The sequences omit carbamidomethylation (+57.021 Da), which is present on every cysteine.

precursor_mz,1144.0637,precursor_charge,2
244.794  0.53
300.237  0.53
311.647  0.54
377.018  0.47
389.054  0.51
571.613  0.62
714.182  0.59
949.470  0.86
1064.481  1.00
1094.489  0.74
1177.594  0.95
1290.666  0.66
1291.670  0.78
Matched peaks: nothing assigned
Peptide candidates: no confident match
Observed mass: 2286.113 Da

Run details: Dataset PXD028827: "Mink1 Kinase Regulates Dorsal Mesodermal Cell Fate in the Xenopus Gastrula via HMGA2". Taxon: Xenopus tropicalis. Sample details: material: whole embryo lysate, soluble fraction; genotype: mink1 crispant; treatment: Cas9 with mink1 sgRNA injection; time: stage 12. Note that the instrument was LTQ Orbitrap Elite.